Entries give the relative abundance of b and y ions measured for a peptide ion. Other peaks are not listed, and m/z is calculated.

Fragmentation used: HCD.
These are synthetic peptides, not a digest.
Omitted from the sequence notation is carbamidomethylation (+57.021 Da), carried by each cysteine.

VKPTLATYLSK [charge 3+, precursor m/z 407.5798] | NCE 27
- 147.113=257 y1
- 228.171=145 b2
- 234.145=775 y2
- 255.650=84 y4^2
- 270.181=85 b5^2
- 305.700=11 b6^2
- 306.174=104 y5^2
- 341.692=29 y6^2
- 347.229=711 y3
- 398.234=18 y7^2
- 510.292=794 y4
- 539.355=166 b5
- 561.332=109 y10^2
- 610.392=112 b6
- 611.340=999 y5
- 682.377=646 y6
- 711.440=55 b7
- 795.461=93 y7
- 874.503=14 b8
- 896.509=70 y8
- 993.562=27 y9

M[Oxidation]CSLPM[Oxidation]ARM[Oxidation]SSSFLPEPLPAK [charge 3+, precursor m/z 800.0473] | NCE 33
- 147.113=158 y1
- 218.150=99 y2
- 308.073=426 b2
- 315.203=999 y3
- 376.221=45 y7^2
- 395.105=217 b3
- 428.287=34 y4
- 508.189=37 b4
- 525.340=361 y5
- 650.761=12 b11^2
- 654.382=18 y6
- 751.435=350 y7
- 788.414=20 y14^2
- 823.932=13 y15^2
- 864.519=55 y8
- 945.976=153 y17^2
- 1002.518=27 y18^2
- 1011.587=27 y9
- 1046.034=36 y19^2
- 1185.651=19 y11

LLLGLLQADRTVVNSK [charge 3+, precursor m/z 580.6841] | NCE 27
- 147.113=21 y1
- 227.175=275 b2
- 234.145=21 y2
- 340.259=22 b3
- 348.188=21 y3
- 397.281=24 b4
- 402.240=5 y7^2
- 447.256=16 y4
- 459.754=4 y8^2
- 495.272=16 y9^2
- 510.365=10 b5
- 546.325=5 y5
- 559.302=54 y10^2
- 615.844=125 y11^2
- 647.372=4 y6
- 672.386=63 y12^2
- 700.896=507 y13^2
- 757.438=999 y14^2
- 803.473=16 y7
- 813.981=107 y15^2
- 918.500=6 y8
- 989.537=9 y9
- 1117.596=8 y10

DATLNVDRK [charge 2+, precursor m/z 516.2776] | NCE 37
- 147.113=41 y1
- 187.071=796 b2
- 259.158=8 y4^2
- 288.119=575 b3
- 303.214=494 y2
- 316.180=88 y5^2
- 372.722=166 y6^2
- 418.241=219 y3
- 423.246=150 y7^2
- 443.225=13 b8^2
- 458.764=41 y8^2
- 515.246=12 b5
- 517.309=313 y4
- 631.352=999 y5
- 744.436=410 y6
- 845.484=214 y7
- 885.442=5 b8
- 916.521=4 y8

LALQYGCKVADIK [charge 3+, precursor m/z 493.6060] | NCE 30
- 147.113=312 y1
- 185.128=530 b2
- 260.197=999 y2
- 298.213=42 b3
- 375.224=49 y3
- 417.231=15 y7^2
- 426.271=18 b4
- 445.742=56 y8^2
- 446.261=93 y4
- 517.279=9 b9^2
- 527.273=273 y9^2
- 545.329=76 y5
- 589.334=6 b5
- 591.303=242 y10^2
- 610.311=12 b11^2
- 646.356=8 b6
- 647.845=807 y11^2
- 666.853=53 b12^2
- 673.424=43 y6
- 683.363=665 y12^2
- 833.455=39 y7
- 890.476=220 y8
- 1053.540=336 y9
- 1181.598=33 y10
- 1219.614=24 b11

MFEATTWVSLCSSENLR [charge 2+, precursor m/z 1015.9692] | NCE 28
- 175.119=100 y1
- 279.116=139 b2
- 402.246=39 y3
- 408.159=166 b3
- 479.196=111 b4
- 531.289=38 y4
- 580.244=75 b5
- 618.321=76 y5
- 681.291=34 b6
- 705.353=136 y6
- 865.383=407 y7
- 867.371=43 b7
- 966.439=77 b8
- 978.467=220 y8
- 1065.499=999 y9
- 1164.568=626 y10
- 1350.647=362 y11
- 1451.695=179 y12
- 1552.742=93 y13
- 1623.780=33 y14

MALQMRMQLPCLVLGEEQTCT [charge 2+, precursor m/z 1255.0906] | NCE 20
- 203.085=6 b2
- 280.096=52 y2
- 316.169=10 b3
- 381.144=85 y3
- 444.228=28 b4
- 509.202=98 y4
- 575.268=21 b5
- 638.245=99 y5
- 731.369=65 b6
- 737.364=5 b12^2
- 767.288=43 y6
- 786.898=26 b13^2
- 824.309=317 y7
- 843.440=18 b14^2
- 862.410=73 b7
- 871.950=10 b15^2
- 936.472=20 b16^2
- 937.393=416 y8
- 990.468=195 b8
- 1000.993=24 b17^2
- 1033.480=18 y17^2
- 1036.462=132 y9
- 1065.022=97 b18^2
- 1097.510=50 y18^2
- 1103.552=999 b9
- 1115.546=186 b19^2
- 1149.546=35 y10
- 1154.052=38 y19^2
- 1195.562=132 b20^2
- 1200.605=48 b10
- 1309.576=14 y11
- 1360.636=36 b11
- 1406.629=618 y12
- 1473.720=106 b12
- 1519.713=86 y13
- 1572.788=282 b13
- 1647.772=21 y14
- 1685.872=221 b14
- 1742.894=30 b15
- 1778.812=15 y15
- 1871.936=49 b16
- 1934.913=16 y16

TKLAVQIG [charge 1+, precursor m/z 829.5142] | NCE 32
- 230.150=449 b2
- 317.182=145 y3
- 343.234=363 b3
- 414.271=701 b4
- 416.250=67 y4
- 487.287=28 y5
- 513.340=999 b5
- 600.372=29 y6
- 641.398=621 b6
- 728.466=28 y7
- 754.482=594 b7

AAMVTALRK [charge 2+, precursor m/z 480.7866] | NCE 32
- 143.081=151 b2
- 147.113=218 y1
- 274.122=334 b3
- 294.695=38 y5^2
- 303.214=27 y2
- 344.229=68 y6^2
- 373.190=28 b4
- 409.749=198 y7^2
- 416.298=59 y3
- 445.268=124 y8^2
- 474.238=18 b5
- 487.335=200 y4
- 588.383=999 y5
- 687.451=606 y6
- 814.460=19 b8
- 818.492=301 y7
- 889.529=37 y8